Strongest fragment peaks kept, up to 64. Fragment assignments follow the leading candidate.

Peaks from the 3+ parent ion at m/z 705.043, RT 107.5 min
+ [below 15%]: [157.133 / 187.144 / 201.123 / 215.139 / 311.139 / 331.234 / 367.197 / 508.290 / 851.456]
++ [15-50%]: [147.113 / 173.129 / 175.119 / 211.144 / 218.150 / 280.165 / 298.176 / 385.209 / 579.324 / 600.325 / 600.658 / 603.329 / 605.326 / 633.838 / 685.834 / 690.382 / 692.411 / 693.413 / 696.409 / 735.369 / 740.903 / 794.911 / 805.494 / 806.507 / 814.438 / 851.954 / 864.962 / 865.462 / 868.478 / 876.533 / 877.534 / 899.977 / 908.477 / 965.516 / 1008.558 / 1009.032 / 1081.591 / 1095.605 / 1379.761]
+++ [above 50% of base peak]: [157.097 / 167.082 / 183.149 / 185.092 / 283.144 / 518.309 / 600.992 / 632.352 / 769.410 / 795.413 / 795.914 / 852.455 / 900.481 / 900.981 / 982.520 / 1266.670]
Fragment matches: 175.119 -> y1 +R, 518.309 -> y4 +PFV, 632.352 -> y5 +N, 769.410 -> y6 +H, 868.478 -> y7 +V, 982.520 -> y8 +N, 1081.591 -> y9 +V, 605.326 -> y10++ +Q, 1266.670 -> y11 +G, 633.838 -> y11++, 1379.761 -> y12 +L, 690.382 -> y12++, 740.903 -> y13++ +T, 814.438 -> y14++ +F, 864.962 -> y15++ +T, 908.477 -> y16++ +S, 185.092 -> b2 +PS, 298.176 -> b3 +I, 385.209 -> b4 +S, 851.456 -> y7-NH3, 167.082 -> b2-H2O, 280.165 -> b3-H2O, 367.197 -> b4-H2O, 157.097 -> a2, 173.129 -> int(SI-CO), 187.144 -> int(TL-CO), 201.123 -> int(SI), 215.139 -> int(TL), 865.462 -> y15++ isotope
Proposed sequence: PSISTFTLGQVNVHNPFVR
Confidence: firm
Lower-ranked matches: none
Modified residues: none; Molecular formula: C96H149N27O27; Matched intensity: 46%; Order taken from the database: P1-S2, P16-V18

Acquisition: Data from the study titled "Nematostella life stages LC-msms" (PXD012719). The sample is from Nematostella vectensis. Protease for the digest: trypsin. Instrument = Q Exactive; fragmentation = HCD.